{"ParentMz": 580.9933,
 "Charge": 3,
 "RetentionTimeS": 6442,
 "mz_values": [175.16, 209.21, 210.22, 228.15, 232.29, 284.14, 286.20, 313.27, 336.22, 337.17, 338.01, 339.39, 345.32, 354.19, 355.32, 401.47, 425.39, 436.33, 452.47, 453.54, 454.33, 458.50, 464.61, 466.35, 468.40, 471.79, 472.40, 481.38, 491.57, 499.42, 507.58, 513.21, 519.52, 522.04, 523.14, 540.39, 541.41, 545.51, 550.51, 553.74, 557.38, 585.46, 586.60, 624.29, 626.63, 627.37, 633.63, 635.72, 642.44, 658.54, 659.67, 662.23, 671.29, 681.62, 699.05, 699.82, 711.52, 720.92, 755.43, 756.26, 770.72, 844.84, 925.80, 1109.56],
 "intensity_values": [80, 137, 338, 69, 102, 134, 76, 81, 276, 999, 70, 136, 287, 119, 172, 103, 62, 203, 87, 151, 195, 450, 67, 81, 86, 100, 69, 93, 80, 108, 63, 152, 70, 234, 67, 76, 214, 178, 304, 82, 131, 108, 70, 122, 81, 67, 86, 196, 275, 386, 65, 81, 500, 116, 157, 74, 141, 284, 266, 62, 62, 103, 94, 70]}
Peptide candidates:
* DSVVALGGPTWTVLLGR [0.99]
Chemical formula: C79H129N21O23 | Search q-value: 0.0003 | Measured neutral mass: 1739.958 Da
Peaks accounted for:
671.29: y13++
458.50: y4
658.54: y6
550.51: y10++
345.32: y3
720.92: y14++
642.44: b7
755.43: b15++
522.04: y9++
541.41: y10-H2O++
635.72: y12++
454.33: b5-H2O
699.05: b14++
711.52: y14-H2O++
557.38: y5 or a6
585.46: b6
232.29: y2
633.63: b13-H2O++
626.63: y12-H2O++
540.39: y5-NH3
472.40: b5
659.67: y6 isotope

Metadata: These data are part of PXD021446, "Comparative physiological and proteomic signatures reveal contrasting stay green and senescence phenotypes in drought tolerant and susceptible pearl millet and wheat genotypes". The study covers Triticum aestivum and [Pennisetum] glaucum subsp. monodii. Comparative physiological and proteomic study of drought stress responses in drought-tolerant and susceptible genotypes of pearl millet (843-22B, ICTP8203) and wheat (White Fife, TRI 5630). Roots, leaves and seeds were collected from well-watered control and drought-stressed plants with four biological replicates per condition to define stay-green and senescence proteome signatures. Experimental condition: extract: total protein, SDS-PAGE pre-fractionated, in-gel tryptic digest. Digestion of the proteins employed trypsin. Fragment spectra were generated by CID and measured on LTQ Orbitrap Elite. Expect fragment mass errors of up to 0.5 m/z.